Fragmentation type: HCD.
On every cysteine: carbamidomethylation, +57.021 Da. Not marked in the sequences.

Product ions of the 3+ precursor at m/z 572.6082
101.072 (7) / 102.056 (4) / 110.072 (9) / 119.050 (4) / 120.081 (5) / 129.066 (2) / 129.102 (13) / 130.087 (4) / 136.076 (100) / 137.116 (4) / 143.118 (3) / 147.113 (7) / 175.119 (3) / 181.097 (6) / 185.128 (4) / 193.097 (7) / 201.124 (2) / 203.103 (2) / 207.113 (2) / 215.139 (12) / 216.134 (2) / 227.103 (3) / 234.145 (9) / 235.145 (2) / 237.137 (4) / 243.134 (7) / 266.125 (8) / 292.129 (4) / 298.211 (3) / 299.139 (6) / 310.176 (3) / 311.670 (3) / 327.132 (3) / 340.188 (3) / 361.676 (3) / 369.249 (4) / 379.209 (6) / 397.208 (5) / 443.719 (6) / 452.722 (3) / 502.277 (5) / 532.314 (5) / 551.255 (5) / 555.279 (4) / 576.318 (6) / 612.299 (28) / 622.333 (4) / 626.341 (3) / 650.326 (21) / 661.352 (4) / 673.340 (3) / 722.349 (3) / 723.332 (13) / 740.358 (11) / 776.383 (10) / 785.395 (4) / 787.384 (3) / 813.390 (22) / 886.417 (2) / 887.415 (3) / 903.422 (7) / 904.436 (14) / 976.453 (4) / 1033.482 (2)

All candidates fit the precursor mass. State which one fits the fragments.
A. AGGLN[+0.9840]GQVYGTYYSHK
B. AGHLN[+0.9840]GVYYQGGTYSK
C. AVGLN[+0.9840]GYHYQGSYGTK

The answer is B. b and y ion matches: 2 for A, 14 for B and 7 for C.

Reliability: very high
Assigned peaks: 101.07 = a2; 110.07 = imm H; 129.07 = b2; 129.10 = y1-H2O; 130.09 = y1-NH3; 136.08 = imm Y; 147.11 = y1; 216.13 = y2-H2O; 234.15 = y2; 266.13 = b3; 292.13 = int. YQ; 299.14 = int. YY-CO; 327.13 = int. YY; 361.68 = y7-H2O++; 379.21 = b4; 397.21 = y3; 551.26 = b6; 555.28 = y5; 612.30 = y6; 622.33 = a7; 650.33 = b7; 722.35 = y7-H2O; 723.33 = y7-NH3; 740.36 = y7; 785.40 = a8; 813.39 = b8; 903.42 = y8; 976.45 = b9